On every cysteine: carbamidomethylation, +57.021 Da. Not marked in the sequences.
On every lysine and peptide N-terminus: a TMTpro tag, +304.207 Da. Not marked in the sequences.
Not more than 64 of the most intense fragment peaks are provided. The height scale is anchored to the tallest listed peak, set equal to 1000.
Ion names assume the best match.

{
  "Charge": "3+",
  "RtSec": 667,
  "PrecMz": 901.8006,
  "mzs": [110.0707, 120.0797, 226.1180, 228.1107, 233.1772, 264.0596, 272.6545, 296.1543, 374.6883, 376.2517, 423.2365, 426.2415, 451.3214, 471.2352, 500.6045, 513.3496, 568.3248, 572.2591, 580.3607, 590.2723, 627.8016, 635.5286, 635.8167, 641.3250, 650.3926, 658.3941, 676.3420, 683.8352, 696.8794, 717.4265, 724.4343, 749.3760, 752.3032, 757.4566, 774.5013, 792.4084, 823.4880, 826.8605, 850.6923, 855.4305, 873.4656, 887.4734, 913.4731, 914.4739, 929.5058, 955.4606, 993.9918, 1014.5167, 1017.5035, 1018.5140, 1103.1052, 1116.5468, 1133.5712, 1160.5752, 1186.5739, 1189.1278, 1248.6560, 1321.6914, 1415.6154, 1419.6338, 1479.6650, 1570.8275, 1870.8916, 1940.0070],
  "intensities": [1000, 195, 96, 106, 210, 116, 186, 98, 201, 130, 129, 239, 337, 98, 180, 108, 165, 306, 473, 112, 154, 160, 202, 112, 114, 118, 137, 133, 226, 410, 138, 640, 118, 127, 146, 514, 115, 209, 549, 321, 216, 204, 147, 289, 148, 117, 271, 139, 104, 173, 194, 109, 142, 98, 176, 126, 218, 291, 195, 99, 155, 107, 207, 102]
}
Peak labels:
y1 +K: 451.3214
y2 +E: 580.3607
y3 +H: 717.4265
y10: 1570.8275
y14^3: 676.3420
b3 +WWD: 792.4084
b6 +NLN: 1133.5712
b7^2 +H: 635.8167
b9^2 +LN: 749.3760
b13^2: 993.9918
b6-NH3: 1116.5468
immonium H: 110.0707
immonium F: 120.0797
Top candidate: WWDNLNHLNQFVDHEK
ID confidence: 0.90
Mods: only the fixed ones
Calculated mass: 2702.3851 Da
Precursor error: -1.9 ppm
Intensity explained: 34%
Backbone bonds with an ion: 8 of 15
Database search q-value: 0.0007
From protein: Isopentenyl-diphosphate Delta-isomerase 1 (IDI1, Q13907)
Species: Homo sapiens
Precursor neutral mass: 2702.380 Da
Order not shown by the fragments: W1-W2, N4-N6, L8-N9, Q10-D13

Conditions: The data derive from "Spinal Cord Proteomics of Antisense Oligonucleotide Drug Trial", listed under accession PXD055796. The origin of the sample is Homo sapiens. Experimental condition: run type: fraction series; material: spinal cord tissue; extract: high-pH reversed-phase peptide fraction; fraction: 06. For digestion, trypsin was used. Mass spectrometer: Orbitrap Astral. Fragmentation method: HCD.